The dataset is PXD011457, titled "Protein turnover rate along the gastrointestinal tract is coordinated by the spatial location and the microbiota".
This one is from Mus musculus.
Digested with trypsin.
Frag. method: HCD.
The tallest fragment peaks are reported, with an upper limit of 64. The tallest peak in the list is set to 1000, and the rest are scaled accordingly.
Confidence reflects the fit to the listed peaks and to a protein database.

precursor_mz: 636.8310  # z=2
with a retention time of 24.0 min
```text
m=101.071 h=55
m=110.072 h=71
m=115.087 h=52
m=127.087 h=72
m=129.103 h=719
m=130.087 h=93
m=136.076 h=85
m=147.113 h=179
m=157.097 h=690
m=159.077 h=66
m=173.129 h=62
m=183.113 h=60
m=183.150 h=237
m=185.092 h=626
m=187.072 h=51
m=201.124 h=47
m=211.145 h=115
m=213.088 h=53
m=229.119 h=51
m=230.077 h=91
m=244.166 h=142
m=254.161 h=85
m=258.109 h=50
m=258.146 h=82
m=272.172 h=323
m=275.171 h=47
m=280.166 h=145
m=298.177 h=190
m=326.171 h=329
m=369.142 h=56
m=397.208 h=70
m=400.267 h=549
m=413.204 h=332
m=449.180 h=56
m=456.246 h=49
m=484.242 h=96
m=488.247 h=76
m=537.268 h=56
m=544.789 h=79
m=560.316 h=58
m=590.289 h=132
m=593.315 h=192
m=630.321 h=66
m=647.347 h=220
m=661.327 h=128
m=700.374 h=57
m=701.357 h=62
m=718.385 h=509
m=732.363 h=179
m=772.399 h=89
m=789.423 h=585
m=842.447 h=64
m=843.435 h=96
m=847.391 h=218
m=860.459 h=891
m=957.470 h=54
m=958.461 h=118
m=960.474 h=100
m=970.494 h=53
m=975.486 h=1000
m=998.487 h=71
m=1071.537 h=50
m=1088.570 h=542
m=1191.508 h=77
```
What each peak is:
- 101.071: imm Q
- 129.103: y1-18
- 130.087: y1-17
- 147.113: y1
- 157.097: a2
- 159.077: internal-AS
- 183.150: internal-PL-28
- 185.092: b2
- 187.072: internal-DA
- 201.124: internal-LD-28
- 211.145: internal-PL
- 229.119: internal-LD
- 258.109: internal-EQ
- 258.146: y2-17
- 275.171: y2
- 280.166: b3-18
- 298.177: b3
- 326.171: internal-PLD
- 397.208: internal-PLDA
- 413.204: b4
- 456.246: a5
- 484.242: b5
- 488.247: y9^2
- 537.268: b6-18
- 544.789: y10^2
- 560.316: y4
- 593.315: y11^2
- 630.321: y5-17
- 647.347: y5
- 700.374: y6-18
- 701.357: y6-17
- 718.385: y6
- 772.399: y7-17
- 789.423: y7
- 842.447: y8-18
- 843.435: y8-17
- 860.459: y8
- 957.470: y9-18
- 958.461: y9-17
- 970.494: a10
- 975.486: y9
- 998.487: b10
- 1071.537: y10-17
- 1088.570: y10
Possible peptides:
* SPLDAAASREQK - almost certain, 99%
Modified residues: none | Molecular formula: C52H89N17O20 | Precursor mass error: +0.4 ppm | Intensity explained: 78% | Cleavages seen: 10 of 11 | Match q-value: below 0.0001 | Species: Mus musculus | Neutral mass: 1271.647 Da | Order not shown by the fragments: R9-E10